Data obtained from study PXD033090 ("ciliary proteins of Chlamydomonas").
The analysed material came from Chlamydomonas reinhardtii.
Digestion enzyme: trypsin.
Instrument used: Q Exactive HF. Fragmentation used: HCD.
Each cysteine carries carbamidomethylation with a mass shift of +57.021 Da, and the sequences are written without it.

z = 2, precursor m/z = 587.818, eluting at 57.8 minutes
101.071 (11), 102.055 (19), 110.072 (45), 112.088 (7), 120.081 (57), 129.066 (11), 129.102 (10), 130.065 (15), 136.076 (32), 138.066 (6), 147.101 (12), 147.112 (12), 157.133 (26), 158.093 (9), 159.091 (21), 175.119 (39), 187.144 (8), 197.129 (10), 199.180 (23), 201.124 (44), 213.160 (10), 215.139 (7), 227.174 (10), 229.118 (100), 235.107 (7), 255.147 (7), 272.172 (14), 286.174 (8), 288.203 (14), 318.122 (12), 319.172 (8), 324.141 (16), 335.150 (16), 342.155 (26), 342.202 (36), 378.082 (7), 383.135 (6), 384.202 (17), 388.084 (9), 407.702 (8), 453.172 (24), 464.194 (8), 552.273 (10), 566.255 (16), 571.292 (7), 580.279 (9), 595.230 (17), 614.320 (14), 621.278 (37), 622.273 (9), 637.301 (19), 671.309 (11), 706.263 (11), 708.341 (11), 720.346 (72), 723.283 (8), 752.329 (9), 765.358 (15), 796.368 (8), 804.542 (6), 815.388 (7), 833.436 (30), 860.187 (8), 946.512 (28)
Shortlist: {"VELIVNTACR": "99%"}
Molecular formula: C49H87N15O16S | Calculated monoisotopic mass: 1173.6176 Da | Share of listed intensity explained: 39% | Bond coverage: 6 of 9 | Source protein: Pherophorin domain-containing protein (CHLRE_10g451752v5, A0A2K3DB82) | Taxon: Chlamydomonas reinhardtii | Neutral mass: 1173.621 Da | Residues the ladder does not order: V1-E2, N6-A8
Explained peaks:
229.118,b2
720.346,y6
201.124,a2
175.119,y1
621.278,y5
342.202,b3
833.436,y7
946.512,y8
102.055,immonium E
335.150,y2
318.122,y2-NH3
158.093,y1-NH3
112.088,immonium R-NH3